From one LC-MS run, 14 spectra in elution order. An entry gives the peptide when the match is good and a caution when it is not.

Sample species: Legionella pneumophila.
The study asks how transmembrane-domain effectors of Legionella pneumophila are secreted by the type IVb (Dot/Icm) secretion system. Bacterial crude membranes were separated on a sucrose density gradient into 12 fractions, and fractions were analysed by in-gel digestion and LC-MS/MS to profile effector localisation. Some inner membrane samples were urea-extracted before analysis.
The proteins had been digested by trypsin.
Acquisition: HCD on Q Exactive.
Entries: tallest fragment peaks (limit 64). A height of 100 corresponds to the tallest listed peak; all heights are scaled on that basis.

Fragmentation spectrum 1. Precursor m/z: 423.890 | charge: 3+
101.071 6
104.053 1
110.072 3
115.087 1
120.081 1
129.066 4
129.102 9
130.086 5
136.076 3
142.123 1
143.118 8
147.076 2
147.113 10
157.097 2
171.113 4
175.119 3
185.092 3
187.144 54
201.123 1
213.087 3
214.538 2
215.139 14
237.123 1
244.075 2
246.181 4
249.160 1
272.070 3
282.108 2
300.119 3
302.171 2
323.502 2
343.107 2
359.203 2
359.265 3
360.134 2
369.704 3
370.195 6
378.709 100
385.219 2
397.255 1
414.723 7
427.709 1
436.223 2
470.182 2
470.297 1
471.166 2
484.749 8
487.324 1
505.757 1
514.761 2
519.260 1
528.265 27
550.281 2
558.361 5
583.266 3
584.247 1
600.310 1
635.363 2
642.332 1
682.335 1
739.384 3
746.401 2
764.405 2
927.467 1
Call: VAATYEHITHK (95%)
Peak annotations:
110.072  immonium H
129.102  y1-H2O
130.086  y1-NH3
136.076  immonium Y
143.118  a2
147.113  y1
171.113  b2
385.219  y3
484.749  b9-H2O++
505.757  y8-H2O++
514.761  y8++
550.281  y9++
635.363  y5
746.401  y6-H2O
764.405  y6
927.467  y7

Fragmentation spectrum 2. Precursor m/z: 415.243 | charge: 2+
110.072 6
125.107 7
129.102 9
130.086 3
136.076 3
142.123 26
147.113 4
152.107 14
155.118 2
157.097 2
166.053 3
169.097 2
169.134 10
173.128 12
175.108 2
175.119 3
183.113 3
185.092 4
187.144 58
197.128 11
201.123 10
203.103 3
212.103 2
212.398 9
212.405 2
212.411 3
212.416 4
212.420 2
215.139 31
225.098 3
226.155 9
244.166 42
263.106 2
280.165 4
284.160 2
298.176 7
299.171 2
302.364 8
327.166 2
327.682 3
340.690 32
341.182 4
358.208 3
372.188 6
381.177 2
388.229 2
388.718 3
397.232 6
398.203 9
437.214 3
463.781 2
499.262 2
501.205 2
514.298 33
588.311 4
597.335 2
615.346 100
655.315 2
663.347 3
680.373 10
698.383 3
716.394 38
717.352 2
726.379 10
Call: LTTVGNPK (95%)
Peak annotations:
129.102  y1-H2O
130.086  y1-NH3
147.113  y1
157.097  internal VG
173.128  internal TV-CO
175.108  internal TT-CO
183.113  internal TV-H2O
185.092  internal TT-H2O
187.144  a2
197.128  b2-H2O
201.123  internal TV
203.103  internal TT
212.103  internal NP
215.139  b2
226.155  y2-H2O
244.166  y2
298.176  b3-H2O
299.171  y6-H2O++
341.182  y3-NH3
358.208  y3
372.188  internal TVGN
398.203  y4-NH3
514.298  y5
597.335  y6-H2O
615.346  y6
698.383  y7-H2O
716.394  y7

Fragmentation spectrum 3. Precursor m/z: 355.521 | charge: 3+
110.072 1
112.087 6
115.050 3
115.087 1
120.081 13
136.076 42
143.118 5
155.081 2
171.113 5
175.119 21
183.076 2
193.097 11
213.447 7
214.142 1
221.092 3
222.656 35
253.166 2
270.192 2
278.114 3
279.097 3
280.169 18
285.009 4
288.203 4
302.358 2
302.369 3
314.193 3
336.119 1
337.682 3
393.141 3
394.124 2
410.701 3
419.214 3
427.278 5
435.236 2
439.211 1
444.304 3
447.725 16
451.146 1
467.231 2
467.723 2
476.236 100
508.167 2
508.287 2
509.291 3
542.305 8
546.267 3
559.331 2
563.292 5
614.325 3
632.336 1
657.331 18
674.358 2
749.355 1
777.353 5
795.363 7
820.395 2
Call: IGGYDDLRR (99%)
Peak annotations:
112.087  immonium R-NH3
115.050  internal GG
136.076  immonium Y
143.118  a2
171.113  b2
175.119  y1
193.097  internal GY-CO
214.142  y3-NH3++
221.092  internal GY
222.656  y3++
270.192  internal LR
278.114  internal GGY
279.097  internal YD
280.169  y4++
314.193  y2-NH3
336.119  internal GYD
337.682  y5++
393.141  internal GGYD
394.124  internal YDD
410.701  y6-NH3++
419.214  y6++
427.278  y3-NH3
439.211  y7-NH3++
444.304  y3
447.725  y7++
451.146  internal GYDD
467.231  y8-H2O++
467.723  y8-NH3++
476.236  y8++
542.305  y4-NH3
559.331  y4
657.331  y5-NH3
674.358  y5
820.395  y6-NH3

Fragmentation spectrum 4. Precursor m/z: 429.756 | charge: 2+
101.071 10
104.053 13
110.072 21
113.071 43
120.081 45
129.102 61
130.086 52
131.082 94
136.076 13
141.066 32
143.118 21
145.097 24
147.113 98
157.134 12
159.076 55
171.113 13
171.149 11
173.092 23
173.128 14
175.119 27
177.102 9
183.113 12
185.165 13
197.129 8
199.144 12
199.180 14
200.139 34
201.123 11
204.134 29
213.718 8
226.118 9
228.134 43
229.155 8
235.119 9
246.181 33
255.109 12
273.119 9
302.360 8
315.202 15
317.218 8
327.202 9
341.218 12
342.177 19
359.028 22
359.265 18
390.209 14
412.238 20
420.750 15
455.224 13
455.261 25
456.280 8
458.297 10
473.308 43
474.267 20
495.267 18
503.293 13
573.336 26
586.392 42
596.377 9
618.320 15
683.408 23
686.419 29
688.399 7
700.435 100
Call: TALVEAVR (65%) / another sequence or form (35%)
Peak annotations:
145.097  a2
173.092  b2
175.119  y1
420.750  p-H2O++
474.267  y4
573.336  y5
686.419  y6

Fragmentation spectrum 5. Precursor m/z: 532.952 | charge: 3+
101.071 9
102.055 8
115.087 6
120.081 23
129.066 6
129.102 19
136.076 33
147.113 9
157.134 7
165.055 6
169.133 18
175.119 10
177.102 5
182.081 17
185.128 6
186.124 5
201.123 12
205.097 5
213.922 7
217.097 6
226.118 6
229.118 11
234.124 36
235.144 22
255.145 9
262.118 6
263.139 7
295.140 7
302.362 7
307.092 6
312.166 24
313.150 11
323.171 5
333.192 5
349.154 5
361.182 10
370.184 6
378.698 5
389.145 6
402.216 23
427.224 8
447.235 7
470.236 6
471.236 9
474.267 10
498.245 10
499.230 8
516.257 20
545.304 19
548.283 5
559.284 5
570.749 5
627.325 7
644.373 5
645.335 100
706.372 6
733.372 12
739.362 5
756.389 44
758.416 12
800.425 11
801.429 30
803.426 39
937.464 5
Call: no confident match

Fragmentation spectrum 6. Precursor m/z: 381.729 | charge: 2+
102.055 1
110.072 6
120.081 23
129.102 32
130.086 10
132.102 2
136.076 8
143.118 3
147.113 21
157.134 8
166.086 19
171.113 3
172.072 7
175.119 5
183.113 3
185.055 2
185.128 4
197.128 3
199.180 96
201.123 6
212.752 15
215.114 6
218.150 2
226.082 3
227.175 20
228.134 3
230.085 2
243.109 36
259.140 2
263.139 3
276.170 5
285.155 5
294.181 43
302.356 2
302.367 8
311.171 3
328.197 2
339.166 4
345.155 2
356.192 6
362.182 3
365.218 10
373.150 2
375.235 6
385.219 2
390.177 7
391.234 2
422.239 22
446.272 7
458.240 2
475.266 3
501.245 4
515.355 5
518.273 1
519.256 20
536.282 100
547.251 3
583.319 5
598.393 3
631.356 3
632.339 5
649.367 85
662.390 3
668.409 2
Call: ILNGAFK (99%)
Peak annotations:
120.081  immonium F
129.102  y1-H2O
130.086  y1-NH3
147.113  y1
172.072  internal NG
199.180  a2
227.175  b2
228.134  internal LN
243.109  internal NGA
276.170  y2-H2O
285.155  internal LNG
294.181  y2
356.192  internal LNGA
365.218  y3
390.177  internal NGAF
422.239  y4
519.256  y5-NH3
536.282  y5
632.339  y6-NH3
649.367  y6

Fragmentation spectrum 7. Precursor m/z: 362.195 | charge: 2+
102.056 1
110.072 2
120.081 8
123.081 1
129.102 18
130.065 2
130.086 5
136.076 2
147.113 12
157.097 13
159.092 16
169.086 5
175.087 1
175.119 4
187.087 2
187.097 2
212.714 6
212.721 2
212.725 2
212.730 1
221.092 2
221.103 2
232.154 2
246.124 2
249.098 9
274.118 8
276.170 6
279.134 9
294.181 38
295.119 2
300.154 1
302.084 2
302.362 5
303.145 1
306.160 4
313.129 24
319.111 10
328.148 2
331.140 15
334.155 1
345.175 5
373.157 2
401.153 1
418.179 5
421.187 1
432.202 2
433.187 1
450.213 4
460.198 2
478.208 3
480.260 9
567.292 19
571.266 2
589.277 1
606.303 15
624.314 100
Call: no confident match

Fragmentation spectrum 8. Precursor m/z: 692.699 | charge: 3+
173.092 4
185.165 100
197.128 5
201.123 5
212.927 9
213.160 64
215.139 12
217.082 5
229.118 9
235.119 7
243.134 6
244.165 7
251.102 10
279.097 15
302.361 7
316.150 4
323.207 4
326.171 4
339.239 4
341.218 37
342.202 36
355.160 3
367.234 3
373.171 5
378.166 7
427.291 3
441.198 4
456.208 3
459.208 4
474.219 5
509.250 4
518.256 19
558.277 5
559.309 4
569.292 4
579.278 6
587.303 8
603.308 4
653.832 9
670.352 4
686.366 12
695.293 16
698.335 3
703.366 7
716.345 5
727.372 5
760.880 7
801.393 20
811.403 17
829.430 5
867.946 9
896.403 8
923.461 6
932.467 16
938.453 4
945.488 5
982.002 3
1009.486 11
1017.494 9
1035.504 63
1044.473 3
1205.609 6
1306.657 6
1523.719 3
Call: unknown

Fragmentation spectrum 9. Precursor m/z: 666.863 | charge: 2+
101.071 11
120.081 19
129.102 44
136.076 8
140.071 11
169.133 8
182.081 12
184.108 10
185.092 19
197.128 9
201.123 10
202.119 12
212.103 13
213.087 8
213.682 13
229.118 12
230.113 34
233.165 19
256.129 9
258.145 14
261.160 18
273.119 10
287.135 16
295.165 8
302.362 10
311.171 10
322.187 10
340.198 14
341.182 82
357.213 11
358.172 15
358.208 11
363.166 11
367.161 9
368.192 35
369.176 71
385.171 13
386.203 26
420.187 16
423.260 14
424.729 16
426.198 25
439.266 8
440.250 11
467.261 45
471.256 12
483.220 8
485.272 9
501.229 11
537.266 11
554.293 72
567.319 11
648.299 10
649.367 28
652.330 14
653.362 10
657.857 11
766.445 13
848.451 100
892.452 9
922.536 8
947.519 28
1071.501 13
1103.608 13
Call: unidentified

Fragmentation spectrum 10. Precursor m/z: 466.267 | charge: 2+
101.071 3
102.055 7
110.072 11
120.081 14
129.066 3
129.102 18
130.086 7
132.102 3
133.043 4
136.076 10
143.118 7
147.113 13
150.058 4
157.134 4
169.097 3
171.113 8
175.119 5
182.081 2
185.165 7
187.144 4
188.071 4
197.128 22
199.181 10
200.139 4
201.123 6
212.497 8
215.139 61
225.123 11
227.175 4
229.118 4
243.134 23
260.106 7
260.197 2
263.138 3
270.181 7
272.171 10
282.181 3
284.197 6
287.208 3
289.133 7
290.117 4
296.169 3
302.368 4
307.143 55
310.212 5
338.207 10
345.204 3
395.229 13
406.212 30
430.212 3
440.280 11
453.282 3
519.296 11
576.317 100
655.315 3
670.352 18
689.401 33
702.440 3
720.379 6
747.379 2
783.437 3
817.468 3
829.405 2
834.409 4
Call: ELIGLVC[Carbamidomethyl]K (98%)
Peak annotations:
102.055  a1
129.102  y1-H2O
130.086  y1-NH3
133.043  immonium C(cam)
143.118  internal IG-CO
147.113  y1
171.113  internal IG
199.181  internal LI-CO
215.139  a2
225.123  b2-H2O
227.175  internal LI
243.134  b2
260.106  internal VC[Carbamidomethyl]
270.181  internal GLV
284.197  internal LIG
289.133  y2-H2O
290.117  y2-NH3
307.143  y2
338.207  b3-H2O
345.204  y6++
395.229  b4-H2O
406.212  y3
430.212  internal GLVC[Carbamidomethyl]
519.296  y4
576.317  y5
689.401  y6

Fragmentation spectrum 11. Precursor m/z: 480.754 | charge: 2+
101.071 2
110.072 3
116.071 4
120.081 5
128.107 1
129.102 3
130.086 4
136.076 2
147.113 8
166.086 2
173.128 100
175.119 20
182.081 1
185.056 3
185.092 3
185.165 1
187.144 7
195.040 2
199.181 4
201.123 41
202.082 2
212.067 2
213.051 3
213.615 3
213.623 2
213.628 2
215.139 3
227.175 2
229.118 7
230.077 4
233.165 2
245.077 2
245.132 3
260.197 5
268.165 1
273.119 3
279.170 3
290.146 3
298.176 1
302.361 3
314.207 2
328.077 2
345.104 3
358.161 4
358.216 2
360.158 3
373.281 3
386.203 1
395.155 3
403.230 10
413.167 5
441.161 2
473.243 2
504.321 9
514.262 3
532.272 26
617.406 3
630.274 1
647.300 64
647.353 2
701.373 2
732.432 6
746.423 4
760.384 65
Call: unassigned

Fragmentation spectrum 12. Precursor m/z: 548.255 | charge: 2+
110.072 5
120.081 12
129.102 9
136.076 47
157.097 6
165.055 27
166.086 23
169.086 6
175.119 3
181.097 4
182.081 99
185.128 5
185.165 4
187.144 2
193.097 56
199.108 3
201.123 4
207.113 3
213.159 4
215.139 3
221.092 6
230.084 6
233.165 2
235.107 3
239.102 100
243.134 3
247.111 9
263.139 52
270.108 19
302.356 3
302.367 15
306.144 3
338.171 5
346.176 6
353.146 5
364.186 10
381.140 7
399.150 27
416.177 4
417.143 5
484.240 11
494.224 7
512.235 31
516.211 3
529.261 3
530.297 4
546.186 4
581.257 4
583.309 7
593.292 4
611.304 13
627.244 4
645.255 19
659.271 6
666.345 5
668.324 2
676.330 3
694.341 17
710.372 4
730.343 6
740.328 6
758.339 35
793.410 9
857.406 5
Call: no confident match

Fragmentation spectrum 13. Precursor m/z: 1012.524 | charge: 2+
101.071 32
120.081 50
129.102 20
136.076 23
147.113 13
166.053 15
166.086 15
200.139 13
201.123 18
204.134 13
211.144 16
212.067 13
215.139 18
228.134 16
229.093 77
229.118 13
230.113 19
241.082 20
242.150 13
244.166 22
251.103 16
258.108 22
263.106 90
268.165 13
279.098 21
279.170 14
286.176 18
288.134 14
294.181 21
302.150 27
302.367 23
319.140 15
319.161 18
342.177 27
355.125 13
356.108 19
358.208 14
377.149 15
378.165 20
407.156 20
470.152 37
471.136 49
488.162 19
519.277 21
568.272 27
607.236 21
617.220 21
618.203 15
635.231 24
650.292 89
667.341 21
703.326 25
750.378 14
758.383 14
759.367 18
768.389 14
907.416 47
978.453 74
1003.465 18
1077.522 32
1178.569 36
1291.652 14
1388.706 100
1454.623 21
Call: none found
Seems to contain ions of: QEDDFPLTVAGFSEENPK (2+, m/z 1011.96): y1 147.113, y2 244.166, b2 258.108, y3 358.208, b4 488.162, b5 635.231, y6 703.326, y8 907.416, y9 978.453, y10 1077.522, y11 1178.569, y12 1291.652, y13 1388.706

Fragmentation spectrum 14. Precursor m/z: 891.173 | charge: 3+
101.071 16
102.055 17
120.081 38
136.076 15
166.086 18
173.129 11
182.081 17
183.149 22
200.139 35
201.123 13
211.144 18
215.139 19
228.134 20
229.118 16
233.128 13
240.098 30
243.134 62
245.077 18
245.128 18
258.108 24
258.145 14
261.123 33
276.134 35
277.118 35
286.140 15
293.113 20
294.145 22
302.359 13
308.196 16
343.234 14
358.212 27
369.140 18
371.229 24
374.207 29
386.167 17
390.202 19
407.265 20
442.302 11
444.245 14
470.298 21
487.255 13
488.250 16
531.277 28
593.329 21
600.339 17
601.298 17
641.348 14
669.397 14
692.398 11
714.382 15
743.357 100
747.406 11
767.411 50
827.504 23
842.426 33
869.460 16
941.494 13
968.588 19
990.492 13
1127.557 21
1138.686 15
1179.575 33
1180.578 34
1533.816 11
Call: SLGIVPFIPTIPPIVGEVVPDSPAEK (90%)
Peak annotations:
102.055  immonium E
120.081  immonium F
173.129  a2
201.123  b2
258.145  b3
286.140  internal VGE
308.196  internal IPP
343.234  a4
358.212  internal PFI
371.229  b4
407.265  internal PPIV
442.302  a5
444.245  y4
470.298  b5
531.277  y5
593.329  internal PPIVGE
669.397  internal PFIPTI
743.357  y7
767.411  y15++
827.504  b8
842.426  y8
941.494  y9
1127.557  y11
1138.686  b11
1533.816  y15